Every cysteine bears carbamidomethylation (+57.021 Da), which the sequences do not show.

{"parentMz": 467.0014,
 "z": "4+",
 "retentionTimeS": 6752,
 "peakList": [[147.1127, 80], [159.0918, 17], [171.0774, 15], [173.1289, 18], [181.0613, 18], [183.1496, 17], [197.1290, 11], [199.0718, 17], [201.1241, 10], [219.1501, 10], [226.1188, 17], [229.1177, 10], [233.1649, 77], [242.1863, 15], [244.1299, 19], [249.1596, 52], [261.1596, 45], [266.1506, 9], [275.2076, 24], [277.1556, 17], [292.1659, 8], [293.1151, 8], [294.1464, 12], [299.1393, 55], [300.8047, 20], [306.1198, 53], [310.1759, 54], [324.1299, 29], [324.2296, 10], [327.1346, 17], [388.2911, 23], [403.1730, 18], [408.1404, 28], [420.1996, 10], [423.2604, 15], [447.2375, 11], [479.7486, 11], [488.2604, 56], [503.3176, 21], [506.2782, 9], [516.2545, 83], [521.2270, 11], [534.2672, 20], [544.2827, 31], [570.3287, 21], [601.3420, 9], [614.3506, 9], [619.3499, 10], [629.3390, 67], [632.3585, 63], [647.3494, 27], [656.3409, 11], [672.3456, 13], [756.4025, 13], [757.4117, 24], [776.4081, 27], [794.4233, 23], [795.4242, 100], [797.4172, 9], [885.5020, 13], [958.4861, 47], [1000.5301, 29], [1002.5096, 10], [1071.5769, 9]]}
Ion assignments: y1 = 147.1127, internal DL-CO = 201.1241, internal DL = 229.1177, internal LF-CO = 233.1649, internal LK = 242.1863, internal LY-CO = 249.1596, internal LF = 261.1596, y2 = 275.2076, internal LY = 277.1556, internal YE = 293.1151, internal YY-CO = 299.1393, b3-H2O = 306.1198, b3 = 324.1299, internal PIL = 324.2296, internal YY = 327.1346, y3 = 388.2911, b4-H2O = 403.1730, internal YED = 408.1404, y7²⁺ = 479.7486, y4 = 503.3176, b5-H2O = 516.2545, internal YEDL = 521.2270, b5 = 534.2672, y5-H2O = 614.3506, b6-H2O = 629.3390, y5 = 632.3585, b6 = 647.3494, b7-H2O = 776.4081, b7 = 794.4233, y6 = 795.4242, y7 = 958.4861, y8 = 1071.5769
Likeliest peptide: EGHPILFLYYEDLKK
Chance of being right: 99%
Modifications: none; Intensity explained: 66%; Bond coverage: 11 of 14; Source protein: Sulfotransferase 1B1 (Sult1b1, P52847); Species: Rattus norvegicus; Residues the ladder does not order: E1-H3, P4-I5

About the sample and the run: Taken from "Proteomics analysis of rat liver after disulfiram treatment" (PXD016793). The sample under study is from Rattus norvegicus. The proteins underwent trypsin digestion. Fragmentation by HCD; spectra measured on Q Exactive.